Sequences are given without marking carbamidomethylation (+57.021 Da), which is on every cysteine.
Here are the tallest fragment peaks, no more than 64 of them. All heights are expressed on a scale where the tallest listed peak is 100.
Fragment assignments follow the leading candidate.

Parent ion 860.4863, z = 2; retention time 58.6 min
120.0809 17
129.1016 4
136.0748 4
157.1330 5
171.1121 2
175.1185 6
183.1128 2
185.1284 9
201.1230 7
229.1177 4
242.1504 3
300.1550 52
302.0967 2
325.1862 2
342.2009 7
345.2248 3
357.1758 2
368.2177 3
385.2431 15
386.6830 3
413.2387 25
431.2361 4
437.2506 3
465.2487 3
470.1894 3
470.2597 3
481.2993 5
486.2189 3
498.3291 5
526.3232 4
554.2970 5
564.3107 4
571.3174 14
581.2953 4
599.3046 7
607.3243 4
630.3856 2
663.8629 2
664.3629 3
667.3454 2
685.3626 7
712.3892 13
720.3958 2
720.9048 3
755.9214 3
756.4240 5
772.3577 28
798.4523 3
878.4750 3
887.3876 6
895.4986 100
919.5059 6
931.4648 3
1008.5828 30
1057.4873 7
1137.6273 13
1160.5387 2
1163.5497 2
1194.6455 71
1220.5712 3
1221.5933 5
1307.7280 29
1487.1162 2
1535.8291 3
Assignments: 157.1330 is a2, 171.1121 is int. LG, 175.1185 is y1, 185.1284 is b2, 201.1230 is int. LD-CO, 229.1177 is int. LD, 300.1550 is b3, 325.1862 is int. PIN, 342.2009 is int. LDI, 345.2248 is y3, 385.2431 is a4, 413.2387 is b4, 498.3291 is a5, 526.3232 is b5, 554.2970 is y5-NH3, 571.3174 is y5, 667.3454 is y6-H2O, 685.3626 is y6, 712.3892 is b7, 798.4523 is y7, 878.4750 is y8-NH3, 895.4986 is y8, 1008.5828 is y9, 1137.6273 is y10, 1194.6455 is y11, 1307.7280 is y12, 1535.8291 is y14
Top hit: ALDILGELPINPEVAR
Est. probability: 99%
Close rivals: -
PTMs: none
Monoisotopic mass: 1718.9567 Da
Error: +0.8 ppm
Matched intensity: 72%
Bond coverage: 12 of 15
Taxon: Pseudoramibacter alactolyticus
Residues whose order the peaks leave open: A1-L2, P12-E13, V14-A15

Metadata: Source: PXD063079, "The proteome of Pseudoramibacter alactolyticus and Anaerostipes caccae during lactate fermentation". Species in the dataset: Anaerostipes caccae and Pseudoramibacter alactolyticus. Sample conditions: material: cells; time: mid-exponential phase. Protease: trypsin. Run on Q Exactive, fragmented with HCD.